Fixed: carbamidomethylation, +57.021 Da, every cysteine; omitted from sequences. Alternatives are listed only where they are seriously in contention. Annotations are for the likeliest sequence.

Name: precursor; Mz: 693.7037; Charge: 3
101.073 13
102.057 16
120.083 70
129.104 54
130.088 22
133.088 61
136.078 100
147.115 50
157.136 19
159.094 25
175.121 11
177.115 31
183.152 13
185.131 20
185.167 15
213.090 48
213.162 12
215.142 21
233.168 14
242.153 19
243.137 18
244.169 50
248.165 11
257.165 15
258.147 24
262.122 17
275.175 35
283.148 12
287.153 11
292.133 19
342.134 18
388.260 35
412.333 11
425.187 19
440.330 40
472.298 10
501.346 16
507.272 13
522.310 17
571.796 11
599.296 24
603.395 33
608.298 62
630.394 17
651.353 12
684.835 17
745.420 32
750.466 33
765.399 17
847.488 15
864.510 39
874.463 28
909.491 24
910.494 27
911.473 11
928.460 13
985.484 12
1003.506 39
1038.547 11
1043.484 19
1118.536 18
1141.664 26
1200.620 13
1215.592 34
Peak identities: 147.115 = y1 +K | 275.175 = y2 +Q | 388.260 = y3 +I | 501.346 = y4 +I | 630.394 = y5 +E | 745.420 = y6 +D | 874.463 = y7 +E | 1003.506 = y8 +E | 1118.536 = y9 +D | 1215.592 = y10 +P | 608.298 = y10²⁺ | 440.330 = b4 | 603.395 = b5 +Y | 750.466 = b6 +F | 864.510 = b7 +N | 129.104 = y1-H2O | 130.088 = y1-NH3 | 257.165 = y2-H2O | 258.147 = y2-NH3 | 599.296 = y10-H2O²⁺ | 847.488 = b7-NH3 | 412.333 = a4 | 185.167 = internal VL-CO | 213.090 = internal PD | 213.162 = internal VL | 215.142 = internal EI-CO | 242.153 = internal IQ | 243.137 = internal EI | 262.122 = internal FN | 342.134 = internal PDE | 425.187 = internal YFN | 101.073 = immonium Q | 102.057 = immonium E | 120.083 = immonium F | 136.078 = immonium Y
Peptide call: KVLVYFNPDEEDEIIQK (confidence 99%)
Monoisotopic mass: 2078.0572 Da | Share of listed intensity explained: 66% | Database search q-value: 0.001 | Taxon: Carnobacterium maltaromaticum | Precursor neutral mass: 2078.089 Da | Cleavage: one end was not made by the enzyme | Stretches of unproven order: K1-V4

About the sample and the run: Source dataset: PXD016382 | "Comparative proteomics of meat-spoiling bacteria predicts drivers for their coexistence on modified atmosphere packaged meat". Sample conditions: material: bacterial cells; medium: meat simulation medium; time: exponential growth phase. The protein sample was treated with trypsin for digestion. Instrument: Q Exactive HF-X; fragmentation: HCD.